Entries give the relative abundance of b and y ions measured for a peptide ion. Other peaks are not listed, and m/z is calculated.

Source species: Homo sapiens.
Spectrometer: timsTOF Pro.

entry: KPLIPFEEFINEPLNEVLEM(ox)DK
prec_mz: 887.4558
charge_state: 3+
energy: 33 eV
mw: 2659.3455
mz_array: [452.323, 538.218, 551.303, 602.300, 607.845, 651.302, 723.843, 729.387, 750.370, 780.385, 891.477, 955.999, 993.456, 1101.598, 1214.682, 1328.725, 1332.635, 1457.767]
intensity_array: [349, 301, 824, 777, 626, 554, 385, 999, 650, 614, 764, 331, 692, 343, 505, 463, 205, 126]
ann: ["b4", "y4", "b9(2+)", "y10(2+)", "b10(2+)", "y5", "y12(2+)", "b12(2+)", "y6", "y13(2+)", "b15(2+)", "b16(2+)", "y8", "b9", "b10", "b11", "y11", "b12"]

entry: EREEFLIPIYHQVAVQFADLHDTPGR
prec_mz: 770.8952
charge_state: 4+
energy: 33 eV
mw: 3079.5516
mz_array: [286.151, 329.193, 430.241, 455.723, 491.241, 507.766, 545.268, 564.308, 564.775, 628.805, 645.840, 682.327, 691.305, 713.857, 714.370, 763.392, 778.399, 795.411, 804.389, 827.421, 827.933, 863.452, 910.438, 912.986, 917.473, 977.015, 981.475, 1082.550, 1127.609, 1143.581, 1200.123, 1290.673]
intensity_array: [328, 293, 462, 890, 557, 616, 795, 532, 447, 308, 785, 343, 532, 492, 418, 527, 999, 104, 716, 561, 492, 557, 214, 581, 199, 467, 343, 204, 164, 383, 507, 239]
ann: ["b2", "y3", "y4", "y8(2+)", "y9(2+)", "b8(2+)", "y5", "b9(2+)", "y10(2+)", "y11(2+)", "b10(2+)", "y6", "b5", "y13(2+)", "b11(2+)", "y14(2+)", "b12(2+)", "y7", "b6", "y15(2+)", "b13(2+)", "b14(2+)", "y8", "b15(2+)", "b7", "b16(2+)", "y9", "y19(2+)", "b9", "b19(2+)", "b20(2+)", "b10"]

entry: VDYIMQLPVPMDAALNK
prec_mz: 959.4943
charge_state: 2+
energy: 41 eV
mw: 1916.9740
mz_array: [374.240, 378.166, 491.250, 516.314, 622.291, 631.341, 750.349, 859.434, 863.433, 958.503, 960.486, 1055.555, 1059.554, 1168.639, 1296.698, 1427.739]
intensity_array: [310, 999, 504, 473, 407, 318, 362, 177, 420, 314, 429, 504, 265, 150, 93, 181]
ann: ["y3", "b3", "b4", "y5", "b5", "y6", "b6", "y8", "b7", "y9", "b8", "y10", "b9", "y11", "y12", "y13"]

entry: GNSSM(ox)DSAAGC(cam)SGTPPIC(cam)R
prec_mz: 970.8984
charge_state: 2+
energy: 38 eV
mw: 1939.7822
mz_array: [335.150, 545.286, 642.339, 695.230, 800.408, 837.304, 887.440, 1047.471, 1141.388, 1246.567]
intensity_array: [710, 554, 734, 687, 421, 414, 70, 585, 507, 999]
ann: ["y2", "y4", "y5", "b7", "y7", "b9", "y8", "y9", "b12", "y12"]

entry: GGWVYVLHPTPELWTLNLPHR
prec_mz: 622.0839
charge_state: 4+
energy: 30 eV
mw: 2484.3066
mz_array: [261.661, 301.130, 400.198, 409.231, 522.315, 563.261, 636.358, 749.442, 775.414, 787.428, 818.420, 850.489, 855.957, 912.473, 912.499, 1036.569, 1043.565]
intensity_array: [875, 279, 455, 999, 438, 615, 486, 548, 40, 354, 460, 221, 486, 195, 389, 230, 486]
ann: ["y4(2+)", "b3", "b4", "y3", "y4", "b5", "y5", "y6", "b7", "y13(2+)", "b14(2+)", "y7", "y14(2+)", "b8", "y15(2+)", "y8", "y17(2+)"]